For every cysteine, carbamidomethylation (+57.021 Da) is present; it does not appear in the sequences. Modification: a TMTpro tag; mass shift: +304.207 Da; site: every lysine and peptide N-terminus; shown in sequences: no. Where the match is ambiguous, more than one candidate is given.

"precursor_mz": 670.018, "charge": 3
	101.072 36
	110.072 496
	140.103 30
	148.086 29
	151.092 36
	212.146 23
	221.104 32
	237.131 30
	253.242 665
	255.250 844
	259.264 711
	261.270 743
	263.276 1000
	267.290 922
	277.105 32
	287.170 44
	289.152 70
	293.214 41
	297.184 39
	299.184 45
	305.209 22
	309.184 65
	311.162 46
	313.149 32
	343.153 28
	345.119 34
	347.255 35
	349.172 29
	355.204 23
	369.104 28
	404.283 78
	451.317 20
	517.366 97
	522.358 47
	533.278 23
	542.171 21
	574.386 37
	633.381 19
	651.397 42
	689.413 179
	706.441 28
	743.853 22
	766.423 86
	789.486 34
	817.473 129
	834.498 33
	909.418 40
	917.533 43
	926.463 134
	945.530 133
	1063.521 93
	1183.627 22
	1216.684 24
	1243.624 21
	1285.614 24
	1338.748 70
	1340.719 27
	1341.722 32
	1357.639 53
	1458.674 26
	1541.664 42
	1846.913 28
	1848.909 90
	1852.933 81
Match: VLGDQQHCDEAK, probability 99%
Modifications: only the fixed ones
Elemental formula: C72[13C]14H140N20[15N]4O28S
Share of listed intensity explained: 22%
Precursor neutral mass: 2007.032 Da
Cleavage: one end was not made by the enzyme
Peak annotations: 451.317 y1; 522.358 y2; 651.397 y3; 766.423 y4; 926.463 y5; 1063.521 y6; 404.283 b1; 517.366 b2; 574.386 b3; 689.413 b4; 817.473 b5; 945.530 b6; 1357.639 b9; 743.853 b10^2; 633.381 y3-H2O; 909.418 y5-NH3; 533.278 b7-NH3^2; 917.533 a6; 101.072 Imm-Q; 110.072 Imm-H

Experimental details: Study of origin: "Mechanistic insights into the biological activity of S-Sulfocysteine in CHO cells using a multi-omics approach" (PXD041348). The biological source of the sample is Cricetulus griseus. Conditions of this sample: run type: fraction series; strain: CHO-K1 GS; material: cells; extract: tryptic peptides, high pH reversed-phase fraction; fraction: fraction 2. The digest was prepared with trypsin. Instrument: timsTOF Pro.